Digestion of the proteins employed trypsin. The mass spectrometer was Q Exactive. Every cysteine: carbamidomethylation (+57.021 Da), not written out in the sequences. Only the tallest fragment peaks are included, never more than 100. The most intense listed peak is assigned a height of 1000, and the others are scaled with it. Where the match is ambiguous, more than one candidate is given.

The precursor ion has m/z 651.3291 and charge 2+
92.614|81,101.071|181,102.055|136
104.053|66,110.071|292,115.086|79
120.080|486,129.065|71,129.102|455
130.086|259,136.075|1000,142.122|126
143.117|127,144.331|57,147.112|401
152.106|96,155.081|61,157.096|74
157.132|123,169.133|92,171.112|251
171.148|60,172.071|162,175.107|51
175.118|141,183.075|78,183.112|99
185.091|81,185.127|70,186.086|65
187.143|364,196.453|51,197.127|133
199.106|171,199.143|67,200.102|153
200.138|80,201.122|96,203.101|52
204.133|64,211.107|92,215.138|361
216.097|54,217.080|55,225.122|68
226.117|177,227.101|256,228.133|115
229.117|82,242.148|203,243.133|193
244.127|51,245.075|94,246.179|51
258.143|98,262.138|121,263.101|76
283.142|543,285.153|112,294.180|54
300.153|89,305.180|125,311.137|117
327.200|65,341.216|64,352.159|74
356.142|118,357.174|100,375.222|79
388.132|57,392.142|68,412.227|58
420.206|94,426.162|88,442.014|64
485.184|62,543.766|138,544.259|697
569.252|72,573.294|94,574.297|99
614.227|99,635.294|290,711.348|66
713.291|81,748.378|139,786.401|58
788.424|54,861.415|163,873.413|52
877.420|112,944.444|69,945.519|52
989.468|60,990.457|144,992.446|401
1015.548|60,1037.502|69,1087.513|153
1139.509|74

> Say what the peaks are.
- y1 +K, 147.112
- y2 +N(+0.98), 262.138
- y3 +L, 375.222
- y7, 861.415
- y8 +E, 990.457
- y9 +P, 1087.513
- y9^2, 544.259
- b2 +LT, 215.138
- y1-18, 129.102
- y1-17, 130.086
- y2-18, 244.127
- b2-18, 197.127
- b3-18, 294.180
- a2, 187.143
- PEE internal, 356.142
- EEE internal, 388.132
- PEEE internal, 485.184
- PEEEE internal, 614.227
- PEEEEV internal, 713.291
- imm E, 102.055

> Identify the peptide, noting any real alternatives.
LTPEEEEVLN(+0.98)K, 99%